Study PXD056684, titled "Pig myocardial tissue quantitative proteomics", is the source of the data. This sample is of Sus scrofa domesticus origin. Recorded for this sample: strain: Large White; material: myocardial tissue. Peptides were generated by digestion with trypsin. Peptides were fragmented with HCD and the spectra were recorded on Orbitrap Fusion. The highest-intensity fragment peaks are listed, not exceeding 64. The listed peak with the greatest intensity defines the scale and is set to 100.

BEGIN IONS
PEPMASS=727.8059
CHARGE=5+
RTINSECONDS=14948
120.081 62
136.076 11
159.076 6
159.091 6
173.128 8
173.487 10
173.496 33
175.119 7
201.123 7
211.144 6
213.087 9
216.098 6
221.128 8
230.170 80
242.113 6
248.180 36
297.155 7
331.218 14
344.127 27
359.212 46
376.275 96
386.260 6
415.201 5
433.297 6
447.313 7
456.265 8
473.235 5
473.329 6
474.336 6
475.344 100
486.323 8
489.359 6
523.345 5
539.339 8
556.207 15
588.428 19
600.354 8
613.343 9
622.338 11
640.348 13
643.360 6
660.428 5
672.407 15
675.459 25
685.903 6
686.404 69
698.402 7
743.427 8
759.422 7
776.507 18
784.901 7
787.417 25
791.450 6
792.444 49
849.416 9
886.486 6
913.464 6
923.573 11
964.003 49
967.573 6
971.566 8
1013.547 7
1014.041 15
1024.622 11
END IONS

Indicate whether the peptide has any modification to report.
Yes, it carries a TMT 6/10/11-plex tag on the N-terminus, a TMT 6/10/11-plex tag on K8 and a TMT 6/10/11-plex tag on K27.

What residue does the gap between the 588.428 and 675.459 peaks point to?
The residue matching the gap of 87.031 is serine (S), residue mass 87.032.

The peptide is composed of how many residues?
27 residues long.

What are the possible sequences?
1) [TMT6plex]-EPPSFVQK[TMT6plex]PDPMDVLTGTNVTFTSIVK[TMT6plex]	confident

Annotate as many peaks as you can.
y1 +K[TMT6plex]: 376.28
y2 +V: 475.34
y3 +I: 588.43
y4 +S: 675.46
y5 +T: 776.51
y6 +F: 923.57
y7 +T: 1024.62
y11++: 698.40
b1 +[TMT6plex]-E: 359.21
b2 +P: 456.27
b4 +PS: 640.35
b5 +F: 787.42
b6 +V: 886.49
b8++ +QK[TMT6plex]: 686.40
b10++ +PD: 792.44
b13++ +PMD: 964.00
b14++ +V: 1013.55
b4-H2O: 622.34
a1: 331.22
a5: 759.42
internal TG: 159.08
internal VT-CO: 173.13
internal VT: 201.12
internal PD: 213.09
internal TN: 216.10
internal DPM: 344.13
internal QK[TMT6plex]: 486.32
internal PDPMD: 556.21
immonium F: 120.08
cleaved tag: 230.17
b14++ M+1: 1014.04

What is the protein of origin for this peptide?
Titin (A0A480SN35), residues 3240 to 3266.

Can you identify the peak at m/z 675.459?
You are looking at y4 at m/z 675.459, which corresponds to the last 4 residues (SIVK), charge 1+.